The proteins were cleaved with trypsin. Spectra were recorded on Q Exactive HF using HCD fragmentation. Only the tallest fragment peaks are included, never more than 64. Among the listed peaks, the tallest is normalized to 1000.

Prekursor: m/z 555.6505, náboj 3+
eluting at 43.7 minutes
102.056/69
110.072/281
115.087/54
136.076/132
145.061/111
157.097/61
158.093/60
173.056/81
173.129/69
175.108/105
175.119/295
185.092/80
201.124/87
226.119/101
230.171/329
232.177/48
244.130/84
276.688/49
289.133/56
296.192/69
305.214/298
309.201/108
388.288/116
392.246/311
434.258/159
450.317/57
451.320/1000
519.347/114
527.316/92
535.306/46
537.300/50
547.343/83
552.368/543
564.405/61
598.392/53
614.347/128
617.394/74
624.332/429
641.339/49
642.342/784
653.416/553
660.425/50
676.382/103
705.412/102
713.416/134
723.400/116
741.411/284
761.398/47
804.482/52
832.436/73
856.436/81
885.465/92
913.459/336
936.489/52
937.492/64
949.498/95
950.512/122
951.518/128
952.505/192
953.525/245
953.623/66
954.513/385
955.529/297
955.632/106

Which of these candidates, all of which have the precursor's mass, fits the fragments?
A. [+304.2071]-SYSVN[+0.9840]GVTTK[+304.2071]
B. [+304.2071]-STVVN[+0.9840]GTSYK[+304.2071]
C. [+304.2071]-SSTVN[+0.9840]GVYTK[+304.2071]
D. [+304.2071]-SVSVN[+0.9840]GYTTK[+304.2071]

Answer: A ([+304.2071]-SYSVN[+0.9840]GVTTK[+304.2071]).

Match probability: 0.99
Explained peaks: immonium Y 136.076 | int(N[+0.9840]G-CO) 145.061 | int(GV) 157.097 | int(N[+0.9840]G) 173.056 | int(VT-CO) 173.129 | int(VT) 201.124 | y2++ 276.688 | cleaved tag 305.214 | b1 392.246 | y1 451.320 | a2 527.316 | b2-H2O 537.300 | y2 552.368 | a3 614.347 | b3-H2O 624.332 | b3 642.342 | y3 653.416 | a4 713.416 | b4-H2O 723.400 | b4 741.411 | b5 856.436 | a6 885.465 | b6 913.459